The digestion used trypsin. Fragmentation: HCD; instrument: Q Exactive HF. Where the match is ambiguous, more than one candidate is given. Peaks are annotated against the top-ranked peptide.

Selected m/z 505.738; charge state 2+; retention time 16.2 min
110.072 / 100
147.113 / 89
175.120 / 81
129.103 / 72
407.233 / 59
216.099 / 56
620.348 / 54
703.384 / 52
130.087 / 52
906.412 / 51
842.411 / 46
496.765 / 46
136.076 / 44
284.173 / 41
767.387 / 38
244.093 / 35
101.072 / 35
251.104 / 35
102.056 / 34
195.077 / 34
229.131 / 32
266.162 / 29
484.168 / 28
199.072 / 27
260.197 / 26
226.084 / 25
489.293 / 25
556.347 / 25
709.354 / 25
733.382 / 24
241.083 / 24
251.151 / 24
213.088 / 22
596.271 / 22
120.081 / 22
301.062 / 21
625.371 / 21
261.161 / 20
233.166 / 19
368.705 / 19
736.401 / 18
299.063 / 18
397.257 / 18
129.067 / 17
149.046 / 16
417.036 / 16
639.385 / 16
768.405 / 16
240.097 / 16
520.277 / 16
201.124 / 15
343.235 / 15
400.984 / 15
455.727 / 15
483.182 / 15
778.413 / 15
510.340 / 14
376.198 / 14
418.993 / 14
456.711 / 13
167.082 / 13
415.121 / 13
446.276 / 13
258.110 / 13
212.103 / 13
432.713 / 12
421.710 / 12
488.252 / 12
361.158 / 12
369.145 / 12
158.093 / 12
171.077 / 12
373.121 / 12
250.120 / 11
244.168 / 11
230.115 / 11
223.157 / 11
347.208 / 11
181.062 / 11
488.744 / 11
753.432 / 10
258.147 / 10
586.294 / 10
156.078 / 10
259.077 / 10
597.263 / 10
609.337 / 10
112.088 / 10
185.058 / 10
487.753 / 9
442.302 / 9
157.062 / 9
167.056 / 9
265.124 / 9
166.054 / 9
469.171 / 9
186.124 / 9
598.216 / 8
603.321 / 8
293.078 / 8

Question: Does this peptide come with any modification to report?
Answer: Yes, it bears oxidation on M3 and oxidation on M6.

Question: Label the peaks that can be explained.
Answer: 147.113: y1, 260.197: y2, 407.233: y3, 620.348: y5, 767.387: y6, 244.093: b2, 129.103: y1-H2O, 130.087: y1-NH3, 343.235: y3-CH4SO, 442.302: y4-CH4SO, 556.347: y5-CH4SO, 603.321: y5-NH3, 703.384: y6-CH4SO, 226.084: b2-H2O, 373.121: b3-H2O, 216.099: a2, 102.056: imm. E

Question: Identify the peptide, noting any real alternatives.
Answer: NEM[+15.9949]NVM[+15.9949]LK
Certainty: almost certain
Other contenders: none
Likely co-fragmented peptide: HTDDEM[+15.9949]TGYVATR, charge 3, m/z 504.55; its peaks: 175.120: y1, 347.208: y3, 446.276: y4, 469.171: b4, 598.216: b5, 609.337: y5